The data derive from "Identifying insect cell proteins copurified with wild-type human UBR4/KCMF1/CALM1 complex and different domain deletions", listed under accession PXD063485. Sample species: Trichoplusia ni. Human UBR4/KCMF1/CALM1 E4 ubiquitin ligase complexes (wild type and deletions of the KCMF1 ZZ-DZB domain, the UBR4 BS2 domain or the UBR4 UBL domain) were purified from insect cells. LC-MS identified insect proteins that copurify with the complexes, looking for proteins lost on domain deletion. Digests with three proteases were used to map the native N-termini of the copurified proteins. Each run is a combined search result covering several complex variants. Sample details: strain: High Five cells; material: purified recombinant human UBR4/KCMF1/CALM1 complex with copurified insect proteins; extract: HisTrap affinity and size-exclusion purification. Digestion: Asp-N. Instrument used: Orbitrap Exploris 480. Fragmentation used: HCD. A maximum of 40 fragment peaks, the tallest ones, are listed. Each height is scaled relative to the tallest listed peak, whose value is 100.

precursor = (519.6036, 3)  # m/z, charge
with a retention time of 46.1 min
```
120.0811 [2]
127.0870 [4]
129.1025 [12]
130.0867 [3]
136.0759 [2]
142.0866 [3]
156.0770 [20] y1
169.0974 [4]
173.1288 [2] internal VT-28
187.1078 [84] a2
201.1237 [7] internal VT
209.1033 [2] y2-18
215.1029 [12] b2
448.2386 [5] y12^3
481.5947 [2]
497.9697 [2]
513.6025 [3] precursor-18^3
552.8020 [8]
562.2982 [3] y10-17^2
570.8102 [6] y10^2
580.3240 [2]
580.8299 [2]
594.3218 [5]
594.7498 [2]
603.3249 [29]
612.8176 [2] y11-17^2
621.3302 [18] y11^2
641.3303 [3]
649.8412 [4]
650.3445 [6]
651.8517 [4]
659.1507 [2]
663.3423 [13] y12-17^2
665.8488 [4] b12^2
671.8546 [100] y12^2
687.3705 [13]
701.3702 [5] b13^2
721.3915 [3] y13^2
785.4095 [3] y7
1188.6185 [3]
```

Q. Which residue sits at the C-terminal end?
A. H, that is, histidine.

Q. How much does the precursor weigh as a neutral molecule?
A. 1555.789 Da, from (m/z − 1.00728) × 3.

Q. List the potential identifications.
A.
1) DVTTAQRLSRMAAH: very high, 99%